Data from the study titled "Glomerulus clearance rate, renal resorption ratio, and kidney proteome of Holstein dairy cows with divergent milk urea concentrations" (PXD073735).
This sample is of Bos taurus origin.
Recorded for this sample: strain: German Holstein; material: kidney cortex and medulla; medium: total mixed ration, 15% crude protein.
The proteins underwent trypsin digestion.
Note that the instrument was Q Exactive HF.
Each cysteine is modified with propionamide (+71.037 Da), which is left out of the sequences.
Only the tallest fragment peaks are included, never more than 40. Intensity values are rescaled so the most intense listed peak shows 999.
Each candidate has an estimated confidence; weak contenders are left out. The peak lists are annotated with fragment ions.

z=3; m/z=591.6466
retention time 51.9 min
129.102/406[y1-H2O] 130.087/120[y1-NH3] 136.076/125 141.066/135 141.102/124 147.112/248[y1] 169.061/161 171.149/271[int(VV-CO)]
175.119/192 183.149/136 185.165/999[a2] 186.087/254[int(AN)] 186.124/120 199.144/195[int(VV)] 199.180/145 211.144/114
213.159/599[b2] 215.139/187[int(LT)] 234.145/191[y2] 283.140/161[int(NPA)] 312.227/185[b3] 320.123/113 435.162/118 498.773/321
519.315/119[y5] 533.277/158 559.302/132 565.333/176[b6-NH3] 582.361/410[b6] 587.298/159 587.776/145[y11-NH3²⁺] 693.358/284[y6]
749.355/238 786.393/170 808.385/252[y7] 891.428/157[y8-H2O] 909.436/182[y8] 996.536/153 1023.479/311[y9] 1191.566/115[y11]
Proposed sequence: VIVVGNPANTN[Deamidated]CLTASK [99%]
Modified residues: deamidation on N11
Error: +2.3 ppm
Bonds covered: 10 of 16
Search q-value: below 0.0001
Stretches of unproven order: V1-I2, V4-N6, P7-A8, L13-A15